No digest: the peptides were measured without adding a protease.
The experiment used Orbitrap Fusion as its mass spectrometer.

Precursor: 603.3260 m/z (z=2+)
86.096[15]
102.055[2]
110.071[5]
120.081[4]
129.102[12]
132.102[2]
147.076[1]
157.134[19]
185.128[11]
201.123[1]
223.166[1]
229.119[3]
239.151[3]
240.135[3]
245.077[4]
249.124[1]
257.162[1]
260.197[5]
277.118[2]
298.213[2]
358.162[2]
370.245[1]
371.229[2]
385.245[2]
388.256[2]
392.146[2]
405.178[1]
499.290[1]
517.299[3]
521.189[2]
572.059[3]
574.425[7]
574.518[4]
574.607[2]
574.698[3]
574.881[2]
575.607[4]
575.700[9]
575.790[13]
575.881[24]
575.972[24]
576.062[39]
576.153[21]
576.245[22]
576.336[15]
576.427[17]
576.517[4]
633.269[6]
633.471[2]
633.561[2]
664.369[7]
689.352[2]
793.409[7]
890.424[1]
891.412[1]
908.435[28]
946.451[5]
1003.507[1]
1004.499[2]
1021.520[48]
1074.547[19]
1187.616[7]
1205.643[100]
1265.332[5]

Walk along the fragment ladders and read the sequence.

The neutral mass of the precursor (m/z 603.3260, 2+) is 1204.637 Da.

Here is the y series, read from the C-terminus and starting from water plus a proton (19.018):
y1 132.102: +113.084 = L/I
y2 260.197: +128.095 = K
y3 388.256: +128.059 = Q
y4 517.299: +129.043 = E
y5 664.369: +147.070 = F
y6 793.409: +129.040 = E
y7 908.435: +115.026 = D
y8 1021.520: +113.085 = L/I
Delta (MH+ - last y): 184.12 = perhaps A + L/I (order unknown)

b ladder (N-terminus first), start = proton (1.007):
b2 185.128: +184.121 = perhaps A + L/I (order unknown)
b3 298.213: +113.085 = L/I
b 689.352: +391.139 = an unresolved gap
b 946.451: +257.099 = perhaps A + W, or E + Q (order unknown)
b 1074.547: +128.096 = K
From the last b ion to the whole peptide (MH+, less water): 113.09 = L/I

Reading, N- to C-terminus: [184.121]LDEFEQKL (unresolved stretches are given as masses). L stands for leucine or isoleucine, which have the same mass.

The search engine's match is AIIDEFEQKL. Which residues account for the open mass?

- AI: calculated 184.121, observed 184.121
The peptide's calculated mass is 1204.634 Da.

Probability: 99%
Fragment assignments: y1 at 132.102, y2 at 260.197, y3 at 388.256, y4 at 517.299, y5 at 664.369, y6 at 793.409, y7 at 908.435, y8 at 1021.520, b2 at 185.128, b3 at 298.213, b6 at 689.352, b8 at 946.451, b9 at 1074.547, y3-H2O at 370.245, y3-NH3 at 371.229, y4-H2O at 499.290, y7-H2O at 890.424, y7-NH3 at 891.412, y8-H2O at 1003.507, y8-NH3 at 1004.499, a2 at 157.134, precursor at 1205.643, int. IDE at 358.162, int. DEF at 392.146, int. FEQ at 405.178, int. DEFE at 521.189, immonium L/I at 86.096, immonium E at 102.055, immonium F at 120.081